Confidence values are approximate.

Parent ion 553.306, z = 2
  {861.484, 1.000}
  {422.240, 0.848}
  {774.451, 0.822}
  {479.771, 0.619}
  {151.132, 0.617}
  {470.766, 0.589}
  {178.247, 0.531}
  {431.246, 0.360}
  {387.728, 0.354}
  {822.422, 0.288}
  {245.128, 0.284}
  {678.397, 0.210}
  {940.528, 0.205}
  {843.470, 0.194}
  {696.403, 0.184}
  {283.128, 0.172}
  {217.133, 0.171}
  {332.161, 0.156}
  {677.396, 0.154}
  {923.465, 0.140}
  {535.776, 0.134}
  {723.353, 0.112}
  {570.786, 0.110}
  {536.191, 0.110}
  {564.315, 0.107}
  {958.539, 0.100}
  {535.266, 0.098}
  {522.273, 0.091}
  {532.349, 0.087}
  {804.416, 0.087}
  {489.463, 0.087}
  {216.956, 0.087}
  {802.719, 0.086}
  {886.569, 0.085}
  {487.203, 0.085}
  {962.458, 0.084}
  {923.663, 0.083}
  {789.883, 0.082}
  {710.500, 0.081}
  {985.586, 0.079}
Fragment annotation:
564.315,y4+
677.396,y5+ +I
774.451,y6+ +P
387.728,y6++
861.484,y7+ +S
431.246,y7++
958.539,y8+ +P
479.771,y8++
245.128,b2+ +FP
332.161,b3+ +S
940.528,b8+
470.766,b8++
843.470,y7-H2O+
422.240,y7-H2O++
217.133,a2+
First choice: FPSPIRLEF [confident, 99%]
Modifications: none | Formula: C54H80N12O13 | Calculated mass: 1104.5968 Da | Explained intensity: 61% | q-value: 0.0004 | Protein: DNA polymerase delta catalytic subunit (POLD1, P28340) | Position in protein: 786-794 | Species: Homo sapiens

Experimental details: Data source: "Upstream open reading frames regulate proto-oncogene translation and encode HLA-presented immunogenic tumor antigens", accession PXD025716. The sample was obtained from Homo sapiens. Sample conditions: material: CD34-enriched hematopoietic progenitor cells from mobilized blood; clinical group: benign (no hematological malignancy); extract: HLA class I peptides (W6/32 immunoaffinity); method: nano-LC-MS/MS, Orbitrap Fusion Lumos, CID, positive. The peptides were not produced by a protease digestion step. The fragmentation method was CID.